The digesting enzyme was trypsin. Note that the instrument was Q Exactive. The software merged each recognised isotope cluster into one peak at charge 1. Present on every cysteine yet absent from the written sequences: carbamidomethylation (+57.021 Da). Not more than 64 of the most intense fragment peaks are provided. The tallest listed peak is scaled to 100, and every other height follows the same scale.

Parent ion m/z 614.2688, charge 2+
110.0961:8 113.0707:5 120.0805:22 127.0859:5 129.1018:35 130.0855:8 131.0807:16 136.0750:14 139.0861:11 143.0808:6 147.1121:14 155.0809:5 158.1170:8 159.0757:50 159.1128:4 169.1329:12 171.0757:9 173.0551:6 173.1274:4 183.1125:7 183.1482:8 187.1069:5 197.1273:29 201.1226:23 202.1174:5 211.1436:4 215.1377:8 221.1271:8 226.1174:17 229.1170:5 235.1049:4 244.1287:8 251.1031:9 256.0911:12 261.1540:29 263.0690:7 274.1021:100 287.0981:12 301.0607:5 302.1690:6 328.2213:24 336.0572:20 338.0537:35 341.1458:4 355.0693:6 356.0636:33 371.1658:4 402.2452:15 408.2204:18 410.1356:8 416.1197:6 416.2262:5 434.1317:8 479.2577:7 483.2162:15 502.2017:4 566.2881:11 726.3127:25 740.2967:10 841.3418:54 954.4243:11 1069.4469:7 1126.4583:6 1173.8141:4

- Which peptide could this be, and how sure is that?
  TGDLDCSAFNK
Confidence in the match: firm

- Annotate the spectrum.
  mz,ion
120.0805,imm. F
129.1018,y1-H2O
130.0855,y1-NH3
131.0807,a2
147.1121,y1
159.0757,b2
173.0551,internal GD
201.1226,internal DL-CO
229.1170,internal DL
244.1287,y2-NH3
256.0911,b3-H2O
261.1540,y2
274.1021,b3
408.2204,y3
434.1317,internal DCSA
479.2577,y4
502.2017,b5
566.2881,y5
726.3127,y6
841.3418,y7
954.4243,y8
1069.4469,y9
1126.4583,y10